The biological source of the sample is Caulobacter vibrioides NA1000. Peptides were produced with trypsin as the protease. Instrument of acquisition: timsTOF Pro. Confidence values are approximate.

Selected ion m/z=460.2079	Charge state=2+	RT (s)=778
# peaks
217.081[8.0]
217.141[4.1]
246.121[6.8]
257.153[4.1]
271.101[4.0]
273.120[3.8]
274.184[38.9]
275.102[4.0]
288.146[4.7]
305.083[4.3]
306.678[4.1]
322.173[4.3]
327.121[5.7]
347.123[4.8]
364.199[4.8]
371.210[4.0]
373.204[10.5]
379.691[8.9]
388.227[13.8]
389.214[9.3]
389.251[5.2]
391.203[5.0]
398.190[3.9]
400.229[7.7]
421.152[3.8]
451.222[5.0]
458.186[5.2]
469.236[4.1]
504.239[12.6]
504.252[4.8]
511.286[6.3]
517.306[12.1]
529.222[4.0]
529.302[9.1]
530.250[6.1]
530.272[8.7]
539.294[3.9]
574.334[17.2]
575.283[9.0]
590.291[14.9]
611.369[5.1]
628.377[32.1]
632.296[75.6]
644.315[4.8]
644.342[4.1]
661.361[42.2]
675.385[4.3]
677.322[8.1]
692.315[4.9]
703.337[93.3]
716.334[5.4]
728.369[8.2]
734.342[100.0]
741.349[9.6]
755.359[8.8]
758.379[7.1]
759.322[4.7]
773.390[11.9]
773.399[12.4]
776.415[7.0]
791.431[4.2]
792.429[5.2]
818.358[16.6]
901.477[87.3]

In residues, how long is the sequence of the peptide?
The peptide is 9 residues long.

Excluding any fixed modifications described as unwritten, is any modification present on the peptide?
Negative.

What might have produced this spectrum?
TDAGADDVR (high, 99%)

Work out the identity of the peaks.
{"217.081": "b2", "274.184": "y2", "288.146": "y5²⁺", "371.210": "y3-H2O", "389.214": "y3", "504.239": "y4", "575.283": "y5", "632.296": "y6", "703.337": "y7", "818.358": "y8"}